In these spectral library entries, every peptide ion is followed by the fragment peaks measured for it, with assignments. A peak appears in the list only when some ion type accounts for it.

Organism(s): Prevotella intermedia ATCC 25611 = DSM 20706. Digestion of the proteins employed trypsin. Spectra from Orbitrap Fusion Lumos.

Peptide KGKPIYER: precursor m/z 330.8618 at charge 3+
84.080	100	imm K-NH3
86.096	14	imm L/I
136.075	27	imm Y
175.118	41	y1
186.123	9	b2
304.161	20	y2
339.184	12	y5(2+)
467.224	58	y3
580.308	15	y4
677.360	39	y5
Estimated confidence: 99%

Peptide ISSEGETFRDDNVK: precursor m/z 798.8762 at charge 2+
102.054	8	imm E
129.102	52	y1-H2O
130.086	46	y1-NH3
147.112	88	y1
173.128	45	a2
183.112	19	b2-H2O
189.086	10	internal SE-CO
201.123	59	b2
217.081	19	internal SE
246.181	34	y2
270.144	36	b3-H2O
274.103	11	internal SEG
286.103	10	internal SSE-H2O
304.113	11	internal SSE
360.223	45	y3
475.251	33	y4
590.781	27	y10(2+)
646.297	13	y11-H2O(2+)
655.300	14	y11(2+)
689.813	13	y12-H2O(2+)
698.818	74	y12(2+)
733.822	10	y13-NH3(2+)
742.335	100	y13(2+)
789.870	27	prec-H2O(2+)
790.370	30	prec-NH3(2+)
876.419	11	y7-NH3
893.446	19	y7
976.480	8	y8-H2O
977.463	11	y8-NH3
994.494	54	y8
1007.470	13	b9
1122.504	27	b10
1123.530	30	y9
1163.532	22	y10-NH3
1180.556	90	y10
1219.510	8	b11-H2O
1237.531	59	b11
1291.586	8	y11-H2O
1309.591	43	y11
1351.573	73	b12
1396.629	63	y12
1422.647	43	a13
1450.637	49	b13
1466.637	18	y13-NH3
1483.659	55	y13
Estimated confidence: 99%

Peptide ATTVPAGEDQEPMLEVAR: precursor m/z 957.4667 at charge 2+
169.097	7	internal PA
175.118	4	y1
246.154	4	y2
256.129	61	b3-H2O
274.139	7	b3
355.162	6	internal QEP
355.198	21	b4-H2O
470.187	9	internal DQEP
771.367	38	y14(2+)
815.445	33	y7
944.483	10	y8
1072.546	22	y9
1187.571	13	y10
1373.634	20	y12
1444.670	10	y13
1541.725	100	y14
Estimated confidence: 99%

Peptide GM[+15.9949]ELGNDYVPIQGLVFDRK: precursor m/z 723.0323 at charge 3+
120.080	7	imm F
129.102	8	y1-H2O
136.075	12	imm Y
141.065	4	b2-CH4SO
147.113	4	y1
183.149	9	internal PI-CO
186.087	3	internal QG
197.128	4	internal VP
205.064	26	b2
211.144	6	internal PI
270.108	12	b3-CH4SO
279.097	6	internal DY
287.098	9	internal GND
303.214	10	y2
334.106	24	b3
339.202	7	internal PIQ
383.194	3	b4-CH4SO
393.140	8	internal NDY
418.241	3	y3
419.198	4	a4
447.191	5	b4
450.162	6	internal GNDY
473.261	3	y8-NH3(2+)
565.310	9	y4
586.843	34	y10(2+)
636.376	5	y11(2+)
636.878	6	y11(2+)+i
664.377	8	y5
832.341	3	b8-CH4SO
834.481	24	y7
860.955	9	y15(2+)
917.496	5	y16(2+)
931.414	5	b9-CH4SO
945.517	5	y8-NH3
962.541	18	y8
982.017	5	y17(2+)
1075.624	4	y9
1154.664	3	y10-H2O
1155.654	4	y10-NH3
1156.657	5	y10-NH3+i
1172.677	100	y10
1271.747	6	y11
Estimated confidence: 99%

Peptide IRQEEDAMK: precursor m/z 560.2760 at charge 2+
84.080	13	imm K-NH3
86.096	7	imm L/I
101.070	6	imm Q
104.052	28	imm M
129.102	64	y1-H2O
130.085	45	y1-NH3
147.112	76	y1
253.164	15	b2-NH3
270.192	11	b2
278.153	33	y2
349.190	45	y3
386.184	13	b6(2+)
551.761	11	prec-NH3(2+)
593.260	9	y5
656.333	13	b5
722.295	10	y6
771.361	100	b6
842.398	78	b7
850.357	12	y7
945.442	37	a8
973.435	44	b8
Estimated confidence: 99%